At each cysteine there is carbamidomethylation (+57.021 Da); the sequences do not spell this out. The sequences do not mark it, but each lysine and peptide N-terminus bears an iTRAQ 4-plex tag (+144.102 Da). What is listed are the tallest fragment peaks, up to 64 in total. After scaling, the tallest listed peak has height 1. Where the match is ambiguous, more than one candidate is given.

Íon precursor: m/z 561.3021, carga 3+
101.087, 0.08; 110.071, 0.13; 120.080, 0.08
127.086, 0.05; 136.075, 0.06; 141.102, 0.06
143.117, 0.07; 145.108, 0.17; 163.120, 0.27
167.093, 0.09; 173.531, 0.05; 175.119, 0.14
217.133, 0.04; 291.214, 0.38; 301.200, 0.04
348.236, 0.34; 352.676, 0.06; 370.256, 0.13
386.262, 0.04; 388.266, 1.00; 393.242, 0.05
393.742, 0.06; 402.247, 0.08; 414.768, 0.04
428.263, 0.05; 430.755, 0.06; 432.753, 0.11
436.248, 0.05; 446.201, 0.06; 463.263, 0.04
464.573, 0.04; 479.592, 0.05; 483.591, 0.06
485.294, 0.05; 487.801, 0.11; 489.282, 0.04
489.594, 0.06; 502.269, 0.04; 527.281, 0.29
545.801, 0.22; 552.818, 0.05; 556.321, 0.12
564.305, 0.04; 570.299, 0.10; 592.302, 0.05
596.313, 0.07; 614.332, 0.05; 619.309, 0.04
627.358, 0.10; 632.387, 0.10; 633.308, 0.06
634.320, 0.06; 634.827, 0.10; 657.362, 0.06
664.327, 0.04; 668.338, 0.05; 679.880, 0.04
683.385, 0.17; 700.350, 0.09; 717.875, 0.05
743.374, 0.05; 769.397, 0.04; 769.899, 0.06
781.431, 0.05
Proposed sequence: FYHPEKEDGK
Confidence: high, 99%
Chemical formula: C69[13C]9H116N17[15N]3O21
Calculated monoisotopic mass: 1680.8837 Da
Mass error: +0.5 ppm
Explained intensity: 27%
Backbone bonds with an ion: 7 of 9
Organism: Homo sapiens
Neutral mass: 1680.884 Da
Residues whose order the peaks leave open: F1-Y2, P4-E5
Peaks accounted for:
101.087, 0.08 "n/a"; 110.071, 0.13 "imm. H"; 120.080, 0.08 "imm. F"
127.086, 0.05 "n/a"; 136.075, 0.06 "imm. Y"; 141.102, 0.06 "n/a"
143.117, 0.07 "n/a"; 145.108, 0.17 "cleaved tag"; 163.120, 0.27 "n/a"
167.093, 0.09 "n/a"; 173.531, 0.05 "n/a"; 175.119, 0.14 "n/a"
217.133, 0.04 "n/a"; 291.214, 0.38 "y1"; 301.200, 0.04 "n/a"
348.236, 0.34 "y2"; 352.676, 0.06 "n/a"; 370.256, 0.13 "n/a"
386.262, 0.04 "n/a"; 388.266, 1.00 "n/a"; 393.242, 0.05 "n/a"
393.742, 0.06 "n/a"; 402.247, 0.08 "n/a"; 414.768, 0.04 "n/a"
428.263, 0.05 "n/a"; 430.755, 0.06 "n/a"; 432.753, 0.11 "y5^2"
436.248, 0.05 "n/a"; 446.201, 0.06 "n/a"; 463.263, 0.04 "y3"
464.573, 0.04 "n/a"; 479.592, 0.05 "n/a"; 483.591, 0.06 "n/a"
485.294, 0.05 "n/a"; 487.801, 0.11 "n/a"; 489.282, 0.04 "n/a"
489.594, 0.06 "n/a"; 502.269, 0.04 "n/a"; 527.281, 0.29 "n/a"
545.801, 0.22 "b6^2"; 552.818, 0.05 "n/a"; 556.321, 0.12 "n/a"
564.305, 0.04 "a3"; 570.299, 0.10 "n/a"; 592.302, 0.05 "b3"
596.313, 0.07 "n/a"; 614.332, 0.05 "y8^2"; 619.309, 0.04 "n/a"
627.358, 0.10 "n/a"; 632.387, 0.10 "n/a"; 633.308, 0.06 "n/a"
634.320, 0.06 "n/a"; 634.827, 0.10 "n/a"; 657.362, 0.06 "n/a"
664.327, 0.04 "n/a"; 668.338, 0.05 "n/a"; 679.880, 0.04 "n/a"
683.385, 0.17 "n/a"; 700.350, 0.09 "n/a"; 717.875, 0.05 "n/a"
743.374, 0.05 "int. PEKED"; 769.397, 0.04 "n/a"; 769.899, 0.06 "n/a"
781.431, 0.05 "n/a"

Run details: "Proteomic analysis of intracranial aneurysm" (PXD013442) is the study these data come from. Organism: Homo sapiens. Pooled tissue disrupted in liquid nitrogen, lysed in 0.5% SDS/100 mM TEAB, BCA assay; serum pooled and depleted with MARS-14 column; iTRAQ labelling; LC-MS/MS on LTQ Orbitrap. Digest: trypsin. Fragmentation: HCD; instrument: LTQ Orbitrap.